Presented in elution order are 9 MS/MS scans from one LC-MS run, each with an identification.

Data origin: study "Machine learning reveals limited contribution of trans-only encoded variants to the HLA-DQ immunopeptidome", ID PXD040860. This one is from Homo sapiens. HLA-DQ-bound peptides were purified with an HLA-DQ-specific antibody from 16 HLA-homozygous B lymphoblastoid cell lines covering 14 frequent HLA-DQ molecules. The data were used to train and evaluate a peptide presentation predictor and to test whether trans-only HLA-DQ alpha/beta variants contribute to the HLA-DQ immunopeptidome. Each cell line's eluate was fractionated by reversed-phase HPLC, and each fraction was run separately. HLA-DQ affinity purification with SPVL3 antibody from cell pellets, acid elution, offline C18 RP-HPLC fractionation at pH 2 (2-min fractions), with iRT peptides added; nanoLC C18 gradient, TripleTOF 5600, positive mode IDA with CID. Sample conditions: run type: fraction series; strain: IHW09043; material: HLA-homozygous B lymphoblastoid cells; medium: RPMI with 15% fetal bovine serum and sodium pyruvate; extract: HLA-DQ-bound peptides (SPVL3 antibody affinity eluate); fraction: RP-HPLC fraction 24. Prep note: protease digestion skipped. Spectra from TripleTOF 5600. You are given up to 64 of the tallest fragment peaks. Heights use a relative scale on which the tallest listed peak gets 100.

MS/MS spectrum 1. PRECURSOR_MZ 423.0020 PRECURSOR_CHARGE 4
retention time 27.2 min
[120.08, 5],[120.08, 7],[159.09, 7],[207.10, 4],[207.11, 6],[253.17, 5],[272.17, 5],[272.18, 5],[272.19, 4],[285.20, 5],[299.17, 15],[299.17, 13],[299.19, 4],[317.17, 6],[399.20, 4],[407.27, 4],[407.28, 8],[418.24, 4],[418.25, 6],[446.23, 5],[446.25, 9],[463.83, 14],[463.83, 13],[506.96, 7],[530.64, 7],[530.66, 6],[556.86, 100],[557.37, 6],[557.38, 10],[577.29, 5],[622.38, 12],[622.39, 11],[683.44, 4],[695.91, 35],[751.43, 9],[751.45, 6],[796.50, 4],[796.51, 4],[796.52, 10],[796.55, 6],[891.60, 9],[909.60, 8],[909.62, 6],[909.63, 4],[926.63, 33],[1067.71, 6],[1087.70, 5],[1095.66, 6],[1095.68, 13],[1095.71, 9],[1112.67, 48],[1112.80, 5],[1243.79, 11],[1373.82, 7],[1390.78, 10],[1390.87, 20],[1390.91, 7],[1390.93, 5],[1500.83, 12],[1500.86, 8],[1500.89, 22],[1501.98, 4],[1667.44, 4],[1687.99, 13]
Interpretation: VAQFMWIIRKRIQ
Conf.: 0.99
Lower-ranked matches: none close
Intensity explained: 46%; Cleavages seen: 7 of 12; Source protein: Gamma-aminobutyric acid receptor-associated protein-like 2 (GABARAPL2, P60520); Taxon: Homo sapiens
Annotation:
mz,ion
120.08,Imm-F
159.09,Imm-W
285.20,int RK
299.17,b3
407.28,y6^2+
418.24,a4
446.25,b4
463.83,y7^2+
506.96,y11^3+
530.64,y12^3+
556.86,y8^2+
577.29,b5
622.38,y9^2+
683.44,y5-NH3
695.91,y10^2+
751.43,y11-NH3^2+
796.51,y6-NH3
909.60,y7-NH3
926.63,y7
1095.68,y8-NH3
1373.82,y10-NH3

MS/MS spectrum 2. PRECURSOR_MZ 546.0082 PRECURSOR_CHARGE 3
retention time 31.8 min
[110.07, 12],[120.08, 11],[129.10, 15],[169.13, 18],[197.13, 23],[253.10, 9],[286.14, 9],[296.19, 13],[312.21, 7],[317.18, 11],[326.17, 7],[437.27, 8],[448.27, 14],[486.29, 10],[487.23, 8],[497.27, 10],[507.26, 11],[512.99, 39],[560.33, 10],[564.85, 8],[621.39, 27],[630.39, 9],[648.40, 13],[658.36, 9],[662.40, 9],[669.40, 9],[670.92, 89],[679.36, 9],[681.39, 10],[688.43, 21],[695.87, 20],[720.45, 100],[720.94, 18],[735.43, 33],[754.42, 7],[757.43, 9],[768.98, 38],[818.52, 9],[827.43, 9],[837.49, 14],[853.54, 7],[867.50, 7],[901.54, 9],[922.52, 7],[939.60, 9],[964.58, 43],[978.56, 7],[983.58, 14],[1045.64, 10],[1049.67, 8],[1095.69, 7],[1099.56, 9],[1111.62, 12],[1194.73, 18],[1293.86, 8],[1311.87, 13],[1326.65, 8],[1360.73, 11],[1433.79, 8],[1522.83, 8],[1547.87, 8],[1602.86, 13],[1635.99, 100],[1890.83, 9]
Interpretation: VPVVLFPIRRALQQ
Conf.: 0.90
Lower-ranked matches: none close
Intensity explained: 41%; Cleavages seen: 5 of 13; Source protein: Sodium-coupled neutral amino acid transporter 5 (SLC38A5, Q8WUX1); Taxon: Homo sapiens
Annotation:
mz,ion
169.13,a2
197.13,b2
296.19,b3
512.99,y13^3+
564.85,y9^2+
621.39,y10^2+
662.40,y11-NH3^2+
670.92,y11^2+
720.45,y12^2+
754.42,y6-NH3
768.98,y13^2+
818.52,precursor^2+
867.50,y7-NH3
964.58,y8-NH3
1111.62,y9-NH3

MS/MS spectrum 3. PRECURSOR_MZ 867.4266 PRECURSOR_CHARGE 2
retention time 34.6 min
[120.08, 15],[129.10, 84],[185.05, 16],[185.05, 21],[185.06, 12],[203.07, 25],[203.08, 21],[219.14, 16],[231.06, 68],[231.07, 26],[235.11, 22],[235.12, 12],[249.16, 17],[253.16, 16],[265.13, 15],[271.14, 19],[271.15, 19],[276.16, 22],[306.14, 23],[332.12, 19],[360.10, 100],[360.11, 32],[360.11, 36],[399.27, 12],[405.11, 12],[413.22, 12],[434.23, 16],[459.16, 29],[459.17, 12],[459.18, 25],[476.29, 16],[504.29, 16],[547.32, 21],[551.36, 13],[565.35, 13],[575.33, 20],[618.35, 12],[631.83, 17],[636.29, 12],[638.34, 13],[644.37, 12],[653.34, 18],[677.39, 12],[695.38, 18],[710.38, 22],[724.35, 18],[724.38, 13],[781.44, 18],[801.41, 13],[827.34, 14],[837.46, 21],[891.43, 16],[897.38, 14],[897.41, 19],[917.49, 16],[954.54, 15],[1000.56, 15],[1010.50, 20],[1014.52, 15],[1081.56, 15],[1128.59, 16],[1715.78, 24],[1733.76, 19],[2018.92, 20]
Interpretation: DDEVFKYLAKAYASN
Conf.: 0.99
Lower-ranked matches: none close
Intensity explained: 33%; Cleavages seen: 8 of 14; Source protein: Carboxypeptidase D (CPD, O75976); Taxon: Homo sapiens
Annotation:
mz,ion
203.07,a2
231.06,b2
306.14,int AYA
332.12,a3
360.10,b3
459.17,b4
476.29,int KYLA
631.83,b11-H2O^2+
636.29,y6-NH3
638.34,y11^2+
653.34,y6
724.35,y7
801.41,b14^2+
837.46,y8
897.41,b7
1010.50,b8
1081.56,b9
1128.59,y10

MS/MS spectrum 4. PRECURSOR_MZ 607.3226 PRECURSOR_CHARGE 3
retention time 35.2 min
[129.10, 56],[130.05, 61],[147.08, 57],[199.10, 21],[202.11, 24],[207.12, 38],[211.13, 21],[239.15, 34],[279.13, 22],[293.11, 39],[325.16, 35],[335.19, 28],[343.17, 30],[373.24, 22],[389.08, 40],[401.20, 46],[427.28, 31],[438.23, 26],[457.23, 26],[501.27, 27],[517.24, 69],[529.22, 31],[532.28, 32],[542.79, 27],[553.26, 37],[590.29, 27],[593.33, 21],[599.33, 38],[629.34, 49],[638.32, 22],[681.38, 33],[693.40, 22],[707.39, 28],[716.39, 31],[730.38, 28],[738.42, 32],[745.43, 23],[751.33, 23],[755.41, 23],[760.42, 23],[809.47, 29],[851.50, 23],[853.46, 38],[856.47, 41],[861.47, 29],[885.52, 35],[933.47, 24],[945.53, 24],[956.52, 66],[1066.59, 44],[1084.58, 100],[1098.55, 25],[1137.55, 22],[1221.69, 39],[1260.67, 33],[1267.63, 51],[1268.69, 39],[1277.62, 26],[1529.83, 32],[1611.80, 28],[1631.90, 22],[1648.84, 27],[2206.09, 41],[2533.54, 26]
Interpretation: EVNIKTAEAQLAYELQ
Conf.: 0.90
Lower-ranked matches: none close
Intensity explained: 28%; Cleavages seen: 7 of 15; Source protein: Flotillin-2 (FLOT2, Q14254); Taxon: Homo sapiens
Annotation:
mz,ion
130.05,y1-NH3
147.08,y1
325.16,b3-H2O
343.17,b3
438.23,b4-H2O
542.79,b10^2+
599.33,b11^2+
707.39,b13-H2O^2+
716.39,b13^2+
738.42,b7-H2O
956.52,b9
1066.59,b10-H2O
1084.58,b10
1268.69,b12

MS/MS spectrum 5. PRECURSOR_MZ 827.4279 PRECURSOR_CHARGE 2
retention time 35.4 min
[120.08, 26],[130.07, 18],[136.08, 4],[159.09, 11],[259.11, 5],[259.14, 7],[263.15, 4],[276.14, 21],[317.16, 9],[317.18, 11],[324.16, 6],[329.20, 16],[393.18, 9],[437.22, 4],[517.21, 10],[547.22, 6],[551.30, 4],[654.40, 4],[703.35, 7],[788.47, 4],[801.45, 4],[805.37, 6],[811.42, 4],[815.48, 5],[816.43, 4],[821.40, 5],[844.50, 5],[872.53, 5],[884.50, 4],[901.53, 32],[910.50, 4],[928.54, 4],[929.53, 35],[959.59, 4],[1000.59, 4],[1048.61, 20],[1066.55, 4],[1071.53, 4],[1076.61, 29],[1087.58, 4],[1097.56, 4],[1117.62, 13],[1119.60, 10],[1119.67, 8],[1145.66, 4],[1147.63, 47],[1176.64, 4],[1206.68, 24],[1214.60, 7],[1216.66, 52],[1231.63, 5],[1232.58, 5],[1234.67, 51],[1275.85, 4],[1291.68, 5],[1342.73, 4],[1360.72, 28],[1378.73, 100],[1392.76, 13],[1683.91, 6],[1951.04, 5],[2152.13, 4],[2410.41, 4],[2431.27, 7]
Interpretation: FQPSRSIIFASWSAG
Conf.: 0.99
Lower-ranked matches: none close
Intensity explained: 64%; Cleavages seen: 7 of 14; Source protein: Transferrin receptor protein 1 (TFRC, P02786); Taxon: Homo sapiens
Annotation:
mz,ion
120.08,Imm-F
159.09,Imm-W
259.11,b2-NH3
276.14,b2
654.40,int PSRSII
703.35,b6
816.43,b7
901.53,a8
929.53,b8
1048.61,a9
1076.61,b9
1147.63,b10
1176.64,y11-H2O
1206.68,a11
1216.66,b11-H2O
1234.67,b11
1360.72,y13-H2O
1378.73,y13

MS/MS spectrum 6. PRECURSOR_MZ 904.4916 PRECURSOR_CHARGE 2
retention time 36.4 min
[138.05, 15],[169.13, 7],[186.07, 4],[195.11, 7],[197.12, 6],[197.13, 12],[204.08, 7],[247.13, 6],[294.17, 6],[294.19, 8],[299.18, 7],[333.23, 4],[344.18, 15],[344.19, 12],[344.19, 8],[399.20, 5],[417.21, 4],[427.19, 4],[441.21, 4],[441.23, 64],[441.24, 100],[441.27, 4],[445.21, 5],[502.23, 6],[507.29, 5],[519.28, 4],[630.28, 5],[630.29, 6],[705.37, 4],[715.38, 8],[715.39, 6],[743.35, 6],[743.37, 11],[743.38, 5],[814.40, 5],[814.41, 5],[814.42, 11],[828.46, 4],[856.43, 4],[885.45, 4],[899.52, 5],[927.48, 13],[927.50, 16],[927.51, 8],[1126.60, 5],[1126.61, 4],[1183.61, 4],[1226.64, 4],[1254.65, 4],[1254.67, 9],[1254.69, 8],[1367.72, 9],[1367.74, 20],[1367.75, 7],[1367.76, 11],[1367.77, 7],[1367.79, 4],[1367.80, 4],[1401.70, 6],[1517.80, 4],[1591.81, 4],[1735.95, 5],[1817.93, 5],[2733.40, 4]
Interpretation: APPSYGQLIAQGAIPPVE
Conf.: 0.90
Lower-ranked matches: none close
Intensity explained: 18%; Cleavages seen: 8 of 17; Source protein: Low-density lipoprotein receptor-related protein 10 (LRP10, Q7Z4F1); Taxon: Homo sapiens
Annotation:
mz,ion
247.13,y2
299.18,int GQL
344.18,y3
445.21,int PPSY
502.23,int PPSYG
630.29,int PPSYGQ
814.41,b8
927.50,b9
1126.60,b11
1183.61,b12
1226.64,a13
1254.65,b13
1367.74,b14

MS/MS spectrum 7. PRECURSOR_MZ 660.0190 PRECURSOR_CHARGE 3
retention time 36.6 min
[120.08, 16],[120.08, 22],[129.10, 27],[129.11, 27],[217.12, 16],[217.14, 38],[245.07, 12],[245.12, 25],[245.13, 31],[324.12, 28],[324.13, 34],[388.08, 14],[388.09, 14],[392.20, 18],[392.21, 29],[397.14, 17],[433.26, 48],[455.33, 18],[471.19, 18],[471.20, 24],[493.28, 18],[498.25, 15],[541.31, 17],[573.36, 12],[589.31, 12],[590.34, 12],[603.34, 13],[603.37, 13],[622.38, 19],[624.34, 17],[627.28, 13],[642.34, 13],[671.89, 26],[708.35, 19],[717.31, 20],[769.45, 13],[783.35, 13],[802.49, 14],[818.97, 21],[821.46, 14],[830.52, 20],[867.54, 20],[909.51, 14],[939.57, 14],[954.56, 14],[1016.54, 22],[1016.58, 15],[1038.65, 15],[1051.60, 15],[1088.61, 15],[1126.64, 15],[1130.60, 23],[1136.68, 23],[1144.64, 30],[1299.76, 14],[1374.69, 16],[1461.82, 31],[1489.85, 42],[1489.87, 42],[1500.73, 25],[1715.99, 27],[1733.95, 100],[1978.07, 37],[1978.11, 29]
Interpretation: EDPFFVVKGEVQKAVNTA
Conf.: 0.90
Lower-ranked matches: none close
Intensity explained: 31%; Cleavages seen: 8 of 17; Source protein: Syntaxin-6 (STX6, O43752); Taxon: Homo sapiens
Annotation:
mz,ion
120.08,Imm-F
245.07,b2
324.12,b3-H2O
392.20,int PFF
471.19,b4-H2O
493.28,int FFVV
603.34,y6
624.34,b11^2+
671.89,y13^2+
717.31,b6-H2O
818.97,y15^2+
1016.54,y10
1126.64,y11-H2O
1144.64,y11
1489.85,y14
1715.99,y16-H2O
1733.95,y16

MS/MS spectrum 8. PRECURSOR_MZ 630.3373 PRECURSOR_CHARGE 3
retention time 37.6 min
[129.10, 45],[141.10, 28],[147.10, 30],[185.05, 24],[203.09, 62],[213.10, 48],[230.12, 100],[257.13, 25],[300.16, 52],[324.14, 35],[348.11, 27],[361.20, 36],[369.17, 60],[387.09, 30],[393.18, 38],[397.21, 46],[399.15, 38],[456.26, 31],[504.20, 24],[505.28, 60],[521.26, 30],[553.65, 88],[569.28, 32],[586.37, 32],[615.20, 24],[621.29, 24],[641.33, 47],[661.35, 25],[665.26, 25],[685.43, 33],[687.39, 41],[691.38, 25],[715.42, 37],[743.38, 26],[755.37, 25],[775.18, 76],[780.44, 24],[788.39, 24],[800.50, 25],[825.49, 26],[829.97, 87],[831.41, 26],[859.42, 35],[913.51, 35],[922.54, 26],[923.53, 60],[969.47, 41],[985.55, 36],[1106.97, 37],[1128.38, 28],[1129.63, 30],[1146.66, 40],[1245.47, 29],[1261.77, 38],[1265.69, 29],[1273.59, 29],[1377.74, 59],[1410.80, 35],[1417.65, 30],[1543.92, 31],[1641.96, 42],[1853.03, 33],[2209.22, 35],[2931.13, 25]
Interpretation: DDPAIDVCKKLLGKYPN
Conf.: 0.90
Lower-ranked matches: none close
Intensity explained: 28%; Cleavages seen: 7 of 16; Source protein: Ceramide glucosyltransferase (UGCG, Q16739); Taxon: Homo sapiens
Annotation:
mz,ion
230.12,y2
300.16,int AID
393.18,y3
397.21,int DPAI
399.15,b4
521.26,y4
553.65,y15^3+
691.38,y6
829.97,y15^2+
1146.66,y10-NH3
1377.74,y12
1543.92,y14-H2O
1641.96,y15-NH3

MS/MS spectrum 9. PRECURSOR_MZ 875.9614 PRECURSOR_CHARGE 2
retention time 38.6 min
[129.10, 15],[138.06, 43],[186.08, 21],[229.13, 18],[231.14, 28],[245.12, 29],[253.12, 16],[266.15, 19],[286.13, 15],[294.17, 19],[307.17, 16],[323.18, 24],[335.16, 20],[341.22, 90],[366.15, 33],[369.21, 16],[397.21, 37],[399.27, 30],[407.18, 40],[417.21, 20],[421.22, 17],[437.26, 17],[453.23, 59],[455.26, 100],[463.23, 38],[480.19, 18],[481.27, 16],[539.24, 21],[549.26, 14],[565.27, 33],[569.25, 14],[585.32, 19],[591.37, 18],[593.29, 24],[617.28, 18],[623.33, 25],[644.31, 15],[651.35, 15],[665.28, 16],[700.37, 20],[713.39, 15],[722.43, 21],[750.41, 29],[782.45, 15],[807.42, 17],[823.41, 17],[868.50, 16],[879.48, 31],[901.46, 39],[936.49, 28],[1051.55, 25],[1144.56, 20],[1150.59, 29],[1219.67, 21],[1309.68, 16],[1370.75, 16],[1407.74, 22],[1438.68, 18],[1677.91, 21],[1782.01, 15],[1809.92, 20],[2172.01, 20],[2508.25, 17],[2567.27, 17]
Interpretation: INIIMDGPPAQSLGVEP
Conf.: 0.90
Lower-ranked matches: none close
Intensity explained: 10%; Cleavages seen: 3 of 16
Annotation:
mz,ion
341.22,b3
700.37,b6
1051.55,y11
1407.74,b14